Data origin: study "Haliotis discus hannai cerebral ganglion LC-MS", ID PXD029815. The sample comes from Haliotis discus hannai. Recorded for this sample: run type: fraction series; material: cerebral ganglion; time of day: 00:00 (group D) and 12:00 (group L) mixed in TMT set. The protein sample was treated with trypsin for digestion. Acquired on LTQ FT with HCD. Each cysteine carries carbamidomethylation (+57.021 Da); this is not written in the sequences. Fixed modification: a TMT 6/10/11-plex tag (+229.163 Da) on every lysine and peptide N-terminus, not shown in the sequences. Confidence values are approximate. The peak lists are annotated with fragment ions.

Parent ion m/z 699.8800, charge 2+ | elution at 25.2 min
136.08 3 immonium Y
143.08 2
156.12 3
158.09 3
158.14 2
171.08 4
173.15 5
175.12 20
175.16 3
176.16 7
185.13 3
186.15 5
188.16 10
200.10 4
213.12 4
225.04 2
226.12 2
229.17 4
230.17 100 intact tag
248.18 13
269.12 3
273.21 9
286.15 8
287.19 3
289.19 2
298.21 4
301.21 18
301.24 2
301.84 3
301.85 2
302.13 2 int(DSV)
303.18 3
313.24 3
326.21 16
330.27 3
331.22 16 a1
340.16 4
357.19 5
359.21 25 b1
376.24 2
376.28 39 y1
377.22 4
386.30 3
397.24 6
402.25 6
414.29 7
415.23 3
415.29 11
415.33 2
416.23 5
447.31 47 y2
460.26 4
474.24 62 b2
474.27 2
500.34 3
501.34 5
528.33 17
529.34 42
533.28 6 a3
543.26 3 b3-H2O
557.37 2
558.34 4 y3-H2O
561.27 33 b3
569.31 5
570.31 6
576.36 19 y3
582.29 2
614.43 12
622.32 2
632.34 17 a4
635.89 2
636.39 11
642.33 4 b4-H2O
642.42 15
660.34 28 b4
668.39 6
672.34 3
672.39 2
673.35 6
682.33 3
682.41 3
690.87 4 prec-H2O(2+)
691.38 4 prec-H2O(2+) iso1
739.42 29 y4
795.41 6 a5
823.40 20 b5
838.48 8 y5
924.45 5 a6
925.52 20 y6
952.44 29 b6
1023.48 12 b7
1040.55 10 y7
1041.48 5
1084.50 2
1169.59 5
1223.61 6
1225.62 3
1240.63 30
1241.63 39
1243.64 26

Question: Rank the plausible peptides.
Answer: EDSVYEAK [secure]